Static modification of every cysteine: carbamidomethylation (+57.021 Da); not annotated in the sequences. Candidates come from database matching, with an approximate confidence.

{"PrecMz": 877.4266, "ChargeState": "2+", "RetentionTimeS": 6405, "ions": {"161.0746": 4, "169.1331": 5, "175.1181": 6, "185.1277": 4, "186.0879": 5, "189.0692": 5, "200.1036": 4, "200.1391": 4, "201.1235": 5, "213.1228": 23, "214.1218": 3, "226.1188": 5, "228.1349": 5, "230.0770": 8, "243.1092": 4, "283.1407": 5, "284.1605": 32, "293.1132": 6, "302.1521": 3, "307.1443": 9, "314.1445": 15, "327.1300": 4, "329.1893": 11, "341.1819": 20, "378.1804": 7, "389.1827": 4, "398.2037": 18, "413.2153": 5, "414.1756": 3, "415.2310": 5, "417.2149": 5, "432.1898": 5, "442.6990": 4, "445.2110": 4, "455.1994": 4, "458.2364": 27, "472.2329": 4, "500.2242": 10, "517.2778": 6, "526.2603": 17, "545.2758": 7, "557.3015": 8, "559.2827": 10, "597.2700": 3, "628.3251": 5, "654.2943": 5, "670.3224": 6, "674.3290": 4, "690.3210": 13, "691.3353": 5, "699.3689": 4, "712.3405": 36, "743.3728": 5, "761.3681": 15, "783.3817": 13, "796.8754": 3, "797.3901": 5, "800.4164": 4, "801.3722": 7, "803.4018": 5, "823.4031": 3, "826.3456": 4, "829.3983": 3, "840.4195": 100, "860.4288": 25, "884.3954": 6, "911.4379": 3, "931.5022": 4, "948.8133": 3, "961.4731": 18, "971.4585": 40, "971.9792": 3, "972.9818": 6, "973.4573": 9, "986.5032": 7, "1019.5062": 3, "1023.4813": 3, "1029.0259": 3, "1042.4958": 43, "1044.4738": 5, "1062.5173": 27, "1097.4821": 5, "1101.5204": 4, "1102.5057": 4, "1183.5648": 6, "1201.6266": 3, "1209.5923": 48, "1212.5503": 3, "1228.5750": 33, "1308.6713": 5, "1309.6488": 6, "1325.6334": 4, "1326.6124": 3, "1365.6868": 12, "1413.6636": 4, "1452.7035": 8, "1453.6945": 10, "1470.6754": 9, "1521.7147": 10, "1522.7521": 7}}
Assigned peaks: 175.1181 -> y_1 +R; 458.2364 -> y_4 +PGE; 559.2827 -> y_5 +T; 690.3210 -> y_6 +M; 803.4018 -> y_7 +I; 860.4288 -> y_8 +G; 961.4731 -> y_9 +T; 1062.5173 -> y_10 +T; 1209.5923 -> y_11 +F; 1308.6713 -> y_12 +V; 1365.6868 -> y_13 +G; 1452.7035 -> y_14 +S; 189.0692 -> b_2 +GM; 302.1521 -> b_3 +L; 389.1827 -> b_4 +S; 545.2758 -> b_6 +GV; 472.2329 -> y_9-H2O^2+; 840.4195 -> y_16-NH3^2+; 674.3290 -> b_7-H2O; 161.0746 -> a_2; 517.2778 -> a_6; 1453.6945 -> y_14 M+1
Best candidate: GMLSGVFTTGIMTPGER (99%)
Chemical formula: C75H124N20O24S2
Calculated monoisotopic mass: 1752.8539 Da
Precursor error: -8.7 ppm
Bond coverage: 13 of 16
Protein's organism: Cricetulus griseus
Observed mass: 1752.839 Da
Cleavage: one end was not made by the enzyme
Order taken from the database: G1-M2, P14-E16

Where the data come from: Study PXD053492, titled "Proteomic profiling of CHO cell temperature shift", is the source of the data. The sample originates from Cricetulus griseus. Recorded for this sample: strain: CHO-K1 (monoclonal antibody producing); material: cells; medium: SFM-II; treatment: temperature shift to 31 °C. Digested with trypsin. Instrument used: Orbitrap Eclipse. Fragmentation used: HCD.